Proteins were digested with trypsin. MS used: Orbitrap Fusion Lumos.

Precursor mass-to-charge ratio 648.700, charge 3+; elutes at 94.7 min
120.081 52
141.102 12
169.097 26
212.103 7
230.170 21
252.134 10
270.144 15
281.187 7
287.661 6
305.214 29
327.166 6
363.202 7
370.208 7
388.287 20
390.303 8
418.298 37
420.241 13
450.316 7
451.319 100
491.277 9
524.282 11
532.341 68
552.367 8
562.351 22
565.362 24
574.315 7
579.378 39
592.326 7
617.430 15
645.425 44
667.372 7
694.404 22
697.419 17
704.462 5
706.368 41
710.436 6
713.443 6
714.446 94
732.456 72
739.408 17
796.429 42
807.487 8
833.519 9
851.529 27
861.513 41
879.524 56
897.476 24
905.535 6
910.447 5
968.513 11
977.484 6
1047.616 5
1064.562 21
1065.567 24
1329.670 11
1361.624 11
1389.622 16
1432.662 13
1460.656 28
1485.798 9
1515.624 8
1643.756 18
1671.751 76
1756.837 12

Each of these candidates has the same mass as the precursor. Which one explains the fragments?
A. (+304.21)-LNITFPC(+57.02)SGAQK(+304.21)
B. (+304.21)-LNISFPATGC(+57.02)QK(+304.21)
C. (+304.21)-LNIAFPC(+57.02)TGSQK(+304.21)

B = (+304.21)-LNISFPATGC(+57.02)QK(+304.21). Ion matches (b and y): 5 for A, 14 for B and 5 for C.

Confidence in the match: very high, 99%
What each peak is:
  120.081 imm. F
  141.102 int. PA-28
  169.097 int. PA
  252.134 int. PAT-18
  270.144 int. PAT
  305.214 tag ion
  327.166 int. PATG
  370.208 y3(2+)
  390.303 a1
  418.298 b1
  451.319 y1
  524.282 y7-18(2+)
  532.341 b2
  562.351 y2-17
  579.378 y2
  617.430 a3
  645.425 b3
  704.462 a4
  714.446 b4-18
  732.456 b4
  739.408 y3
  796.429 y4
  851.529 a5
  861.513 b5-18
  879.524 b5
  897.476 y5
  968.513 y6
  1047.616 b7
  1065.567 y7